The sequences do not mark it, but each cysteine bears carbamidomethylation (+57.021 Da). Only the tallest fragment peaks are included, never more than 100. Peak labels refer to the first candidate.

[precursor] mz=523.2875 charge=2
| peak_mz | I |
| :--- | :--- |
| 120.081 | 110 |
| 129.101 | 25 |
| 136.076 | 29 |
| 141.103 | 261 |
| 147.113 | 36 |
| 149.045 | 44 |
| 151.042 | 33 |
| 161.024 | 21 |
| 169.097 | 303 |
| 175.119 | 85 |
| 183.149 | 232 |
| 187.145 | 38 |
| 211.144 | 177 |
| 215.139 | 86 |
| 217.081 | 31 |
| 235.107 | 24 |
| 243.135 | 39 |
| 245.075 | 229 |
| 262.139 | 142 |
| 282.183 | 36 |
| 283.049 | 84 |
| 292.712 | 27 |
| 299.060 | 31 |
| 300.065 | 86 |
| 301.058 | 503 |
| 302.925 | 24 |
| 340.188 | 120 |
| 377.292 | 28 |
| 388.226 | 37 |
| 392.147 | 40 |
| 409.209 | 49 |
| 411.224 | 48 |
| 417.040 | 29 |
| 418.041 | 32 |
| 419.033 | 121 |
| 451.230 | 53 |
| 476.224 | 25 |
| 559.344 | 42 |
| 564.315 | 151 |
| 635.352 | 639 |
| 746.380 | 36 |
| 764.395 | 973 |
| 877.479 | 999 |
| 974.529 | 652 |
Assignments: y1 = 175.119 | y3 = 451.230 | y4 = 564.315 | y5 = 635.352 | y6 = 764.395 | y7 = 877.479 | y8 = 974.529 | b2 = 169.097 | b3 = 282.183 | b4 = 411.224 | y6-H2O = 746.380 | a2 = 141.103 | PL-CO internal = 183.149 | PL internal = 211.144 | LE-CO internal = 215.139 | LE internal = 243.135 | PLE internal = 340.188 | imm F = 120.081
Ranking:
1. APLEALFER (prob. 0.99)
Calculated mass: 1044.5604 Da
Precursor error: +0.0 ppm
Intensity explained: 73%
Bond coverage: 7 of 8
From protein: Probable methylcrotonoyl-CoA carboxylase beta chain, mitochondrial (LOC113505602, A0A7E5WV76)
Location: 499-507
Protein's organism: Trichoplusia ni
Measured neutral mass: 1044.560 Da
Residues whose order the peaks leave open: F7-E8

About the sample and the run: The study covers Spodoptera frugiperda and Trichoplusia ni. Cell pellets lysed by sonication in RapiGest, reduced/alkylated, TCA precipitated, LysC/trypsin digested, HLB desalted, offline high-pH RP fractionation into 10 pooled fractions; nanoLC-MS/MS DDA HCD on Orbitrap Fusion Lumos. Protein digestion was performed with trypsin. Where isotope peaks gave a fragment's charge, it was converted to its singly charged m/z.